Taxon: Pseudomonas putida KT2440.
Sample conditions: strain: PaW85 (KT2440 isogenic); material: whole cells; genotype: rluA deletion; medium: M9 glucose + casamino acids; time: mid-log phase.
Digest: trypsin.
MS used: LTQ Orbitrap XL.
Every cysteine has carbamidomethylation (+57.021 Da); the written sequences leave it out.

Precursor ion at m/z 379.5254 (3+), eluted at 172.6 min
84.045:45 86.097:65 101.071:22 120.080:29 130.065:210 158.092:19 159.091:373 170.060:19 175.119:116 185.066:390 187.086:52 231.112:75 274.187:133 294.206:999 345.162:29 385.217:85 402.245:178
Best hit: QFWSWQVR
Match confidence: highly likely
PTMs: none; Molecular formula: C55H73N15O12; Calculated monoisotopic mass: 1135.5563 Da; Protein: Probable malate:quinone oxidoreductase 2 (mqo2, Q88NF9); Protein positions: 96-103; Protein's organism: Pseudomonas putida; Neutral mass: 1135.554 Da; Order taken from the database: Q1-W5
Fragment matches:
84.045 45 Q-NH3 immonium
86.097 65 ?
101.071 22 a1
120.080 29 F immonium
130.065 210 ?
158.092 19 y1-NH3
159.091 373 W immonium
170.060 19 ?
175.119 116 y1
185.066 390 ?
187.086 52 ?
231.112 75 ?
274.187 133 y2
294.206 999 ?
345.162 29 ?
385.217 85 y3-NH3
402.245 178 y3